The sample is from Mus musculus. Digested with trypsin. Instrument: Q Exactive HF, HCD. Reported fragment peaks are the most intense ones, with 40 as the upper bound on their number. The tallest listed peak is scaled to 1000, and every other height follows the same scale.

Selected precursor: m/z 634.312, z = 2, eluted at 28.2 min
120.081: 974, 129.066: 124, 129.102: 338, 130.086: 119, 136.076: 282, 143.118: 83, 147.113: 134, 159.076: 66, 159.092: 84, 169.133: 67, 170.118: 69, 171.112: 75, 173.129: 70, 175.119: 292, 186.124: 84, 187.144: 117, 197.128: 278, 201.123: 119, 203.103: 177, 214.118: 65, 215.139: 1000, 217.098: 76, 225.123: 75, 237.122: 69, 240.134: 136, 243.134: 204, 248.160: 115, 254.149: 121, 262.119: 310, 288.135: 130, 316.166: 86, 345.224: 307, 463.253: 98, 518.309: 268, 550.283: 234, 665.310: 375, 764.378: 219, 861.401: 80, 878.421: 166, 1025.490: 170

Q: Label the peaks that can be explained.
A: y1 147.113; y2 248.160; y4 463.253; y5 550.283; y6 665.310; y7 764.378; y8 878.421; y9 1025.490; b2 243.134; y1-H2O 129.102; y1-NH3 130.086; y8-NH3 861.401; b2-H2O 225.123; a2 215.139; int. NV-CO 186.124; int. NV 214.118; int. FN 262.119; imm F 120.081

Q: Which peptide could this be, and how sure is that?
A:
  EIFNVDSSQTK (0.99)

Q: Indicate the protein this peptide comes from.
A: Unconventional myosin-VIIb (Myo7b, Q99MZ6), residues 591 to 601.